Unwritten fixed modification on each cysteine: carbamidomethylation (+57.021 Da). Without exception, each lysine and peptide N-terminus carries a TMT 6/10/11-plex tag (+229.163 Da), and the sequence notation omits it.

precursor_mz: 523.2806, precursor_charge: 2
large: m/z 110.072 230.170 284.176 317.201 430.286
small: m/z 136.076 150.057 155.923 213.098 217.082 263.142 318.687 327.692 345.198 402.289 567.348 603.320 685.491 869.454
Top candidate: SLHSELM
Estimated confidence: very strong, 99%
Chemical formula: C42[13C]4H77N10[15N]O14S | Explained intensity: 80% | Backbone bonds with an ion: 6 of 6 | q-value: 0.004 | Precursor neutral mass: 1044.547 Da | Termini: one end was not made by the enzyme | Order taken from the database: none
Peak labels: 150.057 (y1), 263.142 (y2), 317.201 (b1), 430.286 (b2), 567.348 (b3), 327.692 (b4++), 318.687 (b4-H2O++), 402.289 (a2), 217.082 (internal-SE), 110.072 (imm(H)), 230.170 (whole tag)

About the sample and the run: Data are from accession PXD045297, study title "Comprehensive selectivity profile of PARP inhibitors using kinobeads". In terms of species, the sample is from Homo sapiens. Sample conditions: material: lysate mix of HEK293, K-562, HepG2 cells and placenta; method: kinobeads pull-down, TMT labelled. Proteolytic enzyme: trypsin.